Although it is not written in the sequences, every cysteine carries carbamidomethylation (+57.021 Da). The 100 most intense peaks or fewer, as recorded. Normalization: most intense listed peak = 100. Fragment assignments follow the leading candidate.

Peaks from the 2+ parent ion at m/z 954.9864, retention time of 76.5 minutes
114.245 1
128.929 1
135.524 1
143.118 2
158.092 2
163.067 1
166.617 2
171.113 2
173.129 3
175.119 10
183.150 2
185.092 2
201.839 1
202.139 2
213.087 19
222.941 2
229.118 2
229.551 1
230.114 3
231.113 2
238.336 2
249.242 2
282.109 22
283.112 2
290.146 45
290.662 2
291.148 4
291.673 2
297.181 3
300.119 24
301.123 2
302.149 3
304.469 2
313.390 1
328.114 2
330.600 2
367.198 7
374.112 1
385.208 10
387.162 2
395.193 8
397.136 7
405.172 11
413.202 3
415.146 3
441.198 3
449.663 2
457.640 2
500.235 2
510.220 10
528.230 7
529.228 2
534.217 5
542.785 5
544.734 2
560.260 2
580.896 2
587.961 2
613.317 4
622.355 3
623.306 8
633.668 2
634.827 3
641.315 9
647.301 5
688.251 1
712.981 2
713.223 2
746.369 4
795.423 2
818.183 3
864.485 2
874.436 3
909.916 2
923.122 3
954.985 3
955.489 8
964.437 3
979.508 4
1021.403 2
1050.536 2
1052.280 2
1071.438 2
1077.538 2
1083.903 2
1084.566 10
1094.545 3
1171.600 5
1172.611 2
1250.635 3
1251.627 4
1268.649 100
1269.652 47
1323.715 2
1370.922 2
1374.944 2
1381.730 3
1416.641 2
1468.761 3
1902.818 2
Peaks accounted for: 158.092: y(1)-NH3, 175.119: y(1), 185.092: int PS, 213.087: int DP, 229.118: b(2), 282.109: int PDS-H2O, 283.112: int PDS-H2O iso1, 290.146: y(2), 291.148: y(2) iso1, 300.119: int PDS, 301.123: int PDS iso1, 328.114: int DPD, 385.208: int SIPS, 387.162: y(3)-H2O, 405.172: y(3), 413.202: a(4), 415.146: int DPDS, 441.198: b(4), 500.235: a(5), 510.220: b(5)-H2O, 528.230: b(5), 534.217: y(4), 542.785: y(9) 2+, 613.317: a(6), 622.355: int PSPIQV, 623.306: b(6)-H2O, 634.827: y(11) 2+, 641.315: b(6), 647.301: y(5), 746.369: y(6), 954.985: precursor 2+, 1084.566: y(9), 1171.600: y(10), 1172.611: y(10) iso1, 1250.635: y(11)-H2O, 1251.627: y(11)-NH3, 1268.649: y(11), 1269.652: y(11) iso1, 1381.730: y(12), 1468.761: y(13)
Best candidate: LDPDSIPSPIQVIEN(+0.98)DR
Estimated probability: 0.99
Next best: -
PTMs: deamidation on N15
Calculated mass: 1907.9476 Da
Error: +5.6 ppm
Explained intensity: 75%
Protein match: Protein transport protein Sec24D (SEC24D, O94855)
Position in protein: 259-275
Measured neutral mass: 1907.958 Da
Stretches of unproven order: L1-D2, P3-D4, P9-Q11

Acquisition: The sample was taken from Homo sapiens. The sample: clinical group: histologically normal; time: adult; material: pancreas; extract: basic reversed-phase peptide fractionation; method: basic reversed-phase fractionation, LTQ Orbitrap Elite; fraction: 07. The digest was prepared with trypsin. The method of fragmentation was HCD.